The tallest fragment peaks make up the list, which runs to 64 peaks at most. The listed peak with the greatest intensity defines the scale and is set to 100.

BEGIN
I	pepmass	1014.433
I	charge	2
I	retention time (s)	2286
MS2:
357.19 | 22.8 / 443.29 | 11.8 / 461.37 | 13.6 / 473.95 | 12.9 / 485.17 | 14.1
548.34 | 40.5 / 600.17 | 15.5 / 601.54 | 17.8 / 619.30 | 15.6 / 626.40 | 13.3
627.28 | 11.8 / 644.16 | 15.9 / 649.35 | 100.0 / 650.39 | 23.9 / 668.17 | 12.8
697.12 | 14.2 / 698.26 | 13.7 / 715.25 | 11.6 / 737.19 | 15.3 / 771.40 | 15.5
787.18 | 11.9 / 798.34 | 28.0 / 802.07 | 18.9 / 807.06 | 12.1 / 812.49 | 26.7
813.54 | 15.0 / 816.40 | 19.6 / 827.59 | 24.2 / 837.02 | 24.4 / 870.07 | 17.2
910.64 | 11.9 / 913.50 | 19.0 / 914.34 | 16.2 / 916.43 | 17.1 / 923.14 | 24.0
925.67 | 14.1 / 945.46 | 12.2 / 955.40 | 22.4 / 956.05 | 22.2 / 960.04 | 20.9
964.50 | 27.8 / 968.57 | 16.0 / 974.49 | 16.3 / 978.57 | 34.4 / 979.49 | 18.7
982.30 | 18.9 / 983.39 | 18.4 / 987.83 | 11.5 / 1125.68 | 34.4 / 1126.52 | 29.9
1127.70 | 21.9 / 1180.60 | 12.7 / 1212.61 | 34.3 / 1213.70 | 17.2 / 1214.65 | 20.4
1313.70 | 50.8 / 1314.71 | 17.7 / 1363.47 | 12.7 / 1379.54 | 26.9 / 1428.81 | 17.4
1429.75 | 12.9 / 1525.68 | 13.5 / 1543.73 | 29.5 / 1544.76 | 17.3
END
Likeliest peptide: Y[Phospho]LQDDTSDPTYTSSLGGK
Match confidence: 0.99
PTMs: phosphorylation on Y1
Monoisotopic mass: 2026.8409 Da
Backbone bonds with an ion: 11 of 17
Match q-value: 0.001
Protein: Ephrin type-B receptor 1 (EPHB1, P54762)
Position in protein: 768-785
Order not shown by the fragments: Y1-L2, D8-P9, S14-K18
Marked peaks: 461.37 is y(5), 548.34 is y(6), 649.35 is y(7), 812.49 is y(8), 913.50 is y(9), 1125.68 is y(11), 1212.61 is y(12), 1313.70 is y(13), 1428.81 is y(14), 1543.73 is y(15), 357.19 is b(2), 485.17 is b(3), 600.17 is b(4), 715.25 is b(5), 816.40 is b(6), 1379.54 is b(11), 443.29 is y(5)-H2O, 1525.68 is y(15)-H2O, 798.34 is b(6)-H2O, 650.39 is y(7) 13C, 813.54 is y(8) 13C, 1126.52 is y(11) 13C, 1213.70 is y(12) 13C, 1314.71 is y(13) 13C, 1429.75 is y(14) 13C, 1544.76 is y(15) 13C

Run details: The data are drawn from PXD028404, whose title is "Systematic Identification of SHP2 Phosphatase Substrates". The specimen is from Homo sapiens. The sample: strain: HEK293 SHP2 knockout; material: cells; genotype: wild-type SHP2; treatment: EGF; extract: global, PT66 phosphotyrosine antibody and PolyMAC enrichment. Digested with trypsin. Mass spectrometer LTQ Orbitrap Velos, fragmentation CID. Fragment m/z values are accurate only to about 0.5.